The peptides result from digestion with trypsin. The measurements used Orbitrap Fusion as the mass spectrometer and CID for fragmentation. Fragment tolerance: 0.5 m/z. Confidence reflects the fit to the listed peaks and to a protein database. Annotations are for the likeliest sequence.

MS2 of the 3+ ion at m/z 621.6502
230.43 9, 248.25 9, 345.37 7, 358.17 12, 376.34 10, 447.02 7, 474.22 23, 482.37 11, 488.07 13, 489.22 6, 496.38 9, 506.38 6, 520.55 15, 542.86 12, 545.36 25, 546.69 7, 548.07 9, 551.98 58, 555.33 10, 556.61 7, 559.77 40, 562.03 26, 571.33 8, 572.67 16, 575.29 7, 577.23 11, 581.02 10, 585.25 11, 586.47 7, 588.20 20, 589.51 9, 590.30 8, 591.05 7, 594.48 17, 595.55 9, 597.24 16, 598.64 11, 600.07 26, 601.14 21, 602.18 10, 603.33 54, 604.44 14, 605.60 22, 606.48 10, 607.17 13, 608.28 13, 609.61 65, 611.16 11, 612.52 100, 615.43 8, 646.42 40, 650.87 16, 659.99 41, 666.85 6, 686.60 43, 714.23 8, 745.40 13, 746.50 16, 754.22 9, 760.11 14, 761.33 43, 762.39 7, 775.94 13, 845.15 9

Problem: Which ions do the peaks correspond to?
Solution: y2 +K[+42.0106]R at 345.37 | y3 +E at 474.22 | y4 +A at 545.36 | y5 +T at 646.42 | y6 +V at 745.40 | y9++ +PME at 551.98 | b5 at 761.33 | b8++ +PME at 559.77 | b9++ +V at 609.61 | b10++ +T at 659.99 | b12++ +AE at 760.11 | b13++ +K[+42.0106] at 845.15 | b11-H2O++ at 686.60 | b5 iso1 at 762.39

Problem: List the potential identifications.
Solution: [+229.1629]-SEDVTPMEVTAEK[+42.0106]R (confident)

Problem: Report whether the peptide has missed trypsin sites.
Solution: Missed cleavages: none.

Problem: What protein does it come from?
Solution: Nuclear factor of activated T-cells 5 (NFAT5, O94916), residues 604 to 617.

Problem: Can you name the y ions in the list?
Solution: y2, y3, y4, y5, y6 and y9.